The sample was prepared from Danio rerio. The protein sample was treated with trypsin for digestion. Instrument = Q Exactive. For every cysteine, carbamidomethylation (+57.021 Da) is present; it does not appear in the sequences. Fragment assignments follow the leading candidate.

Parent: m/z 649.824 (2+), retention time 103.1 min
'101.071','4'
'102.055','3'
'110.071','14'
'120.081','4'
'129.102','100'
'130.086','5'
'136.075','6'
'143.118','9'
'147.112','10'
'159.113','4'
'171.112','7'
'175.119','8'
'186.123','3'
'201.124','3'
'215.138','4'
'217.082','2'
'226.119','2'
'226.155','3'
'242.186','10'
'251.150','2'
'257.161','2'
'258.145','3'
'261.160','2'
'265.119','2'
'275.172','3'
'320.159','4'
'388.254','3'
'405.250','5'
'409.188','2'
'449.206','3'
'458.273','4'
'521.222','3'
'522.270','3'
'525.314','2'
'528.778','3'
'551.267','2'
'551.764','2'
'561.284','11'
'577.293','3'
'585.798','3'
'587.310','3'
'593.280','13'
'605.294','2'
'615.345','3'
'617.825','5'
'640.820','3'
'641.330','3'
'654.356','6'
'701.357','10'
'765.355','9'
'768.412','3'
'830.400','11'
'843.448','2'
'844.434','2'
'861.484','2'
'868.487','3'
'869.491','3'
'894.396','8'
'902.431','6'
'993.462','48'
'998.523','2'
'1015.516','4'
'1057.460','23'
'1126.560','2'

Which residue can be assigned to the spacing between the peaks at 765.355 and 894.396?
Observed 129.041, residue mass 129.043, matched to glutamate (E).

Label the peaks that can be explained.
175.12 = y1 | 409.19 = y3 | 522.27 = y4 | 765.36 = y6 | 894.40 = y7 | 1057.46 = y8 | 593.28 = y9++ | 242.19 = b2 | 405.25 = b3 | 458.27 = y4-CH4SO | 587.31 = y5-CH4SO | 701.36 = y6-CH4SO | 830.40 = y7-CH4SO | 993.46 = y8-CH4SO | 561.28 = y9-CH4SO++ | 617.83 = p-CH4SO++ | 640.82 = p-H2O++ | 102.06 = imm(E) | 136.08 = imm(Y)

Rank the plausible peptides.
IKYENELSM[Oxidation]R
Estimated confidence: 99%
Alternative assignments: -

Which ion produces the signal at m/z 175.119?
The ion y1 accounts for m/z 175.119: the last residue (R), charge 1+.

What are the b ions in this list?
b2 and b3.

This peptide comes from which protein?
Si:dkeyp-113d7.4 protein (krt1-19e, Q1JQ08), residues 218 to 227.

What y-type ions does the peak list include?
y1, y3, y4, y6, y7, y8 and y9.